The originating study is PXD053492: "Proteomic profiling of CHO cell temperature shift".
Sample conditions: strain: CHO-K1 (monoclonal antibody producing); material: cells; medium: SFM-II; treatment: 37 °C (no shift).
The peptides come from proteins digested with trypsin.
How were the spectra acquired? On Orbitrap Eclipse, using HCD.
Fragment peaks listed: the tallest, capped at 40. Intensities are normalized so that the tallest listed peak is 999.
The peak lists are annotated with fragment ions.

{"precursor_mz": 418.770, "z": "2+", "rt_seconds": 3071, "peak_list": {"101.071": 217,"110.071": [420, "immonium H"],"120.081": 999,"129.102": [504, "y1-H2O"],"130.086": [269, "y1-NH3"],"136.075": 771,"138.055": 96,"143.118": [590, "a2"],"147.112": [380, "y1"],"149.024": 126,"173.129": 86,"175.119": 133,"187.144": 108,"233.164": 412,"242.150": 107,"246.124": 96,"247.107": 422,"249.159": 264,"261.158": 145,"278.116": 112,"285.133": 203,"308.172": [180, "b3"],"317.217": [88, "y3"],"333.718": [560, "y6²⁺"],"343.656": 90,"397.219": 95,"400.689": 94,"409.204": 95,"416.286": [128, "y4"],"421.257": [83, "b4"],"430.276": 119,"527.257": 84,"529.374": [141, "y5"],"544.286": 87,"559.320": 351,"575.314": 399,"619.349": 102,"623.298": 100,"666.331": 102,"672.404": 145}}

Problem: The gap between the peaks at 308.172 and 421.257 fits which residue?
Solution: Observed difference: 113.085. Matching residue: leucine or isoleucine (L/I). Residue mass: 113.084.

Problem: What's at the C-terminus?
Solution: Lysine, symbol K.

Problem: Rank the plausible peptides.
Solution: GLHLVGLK, probability 0.99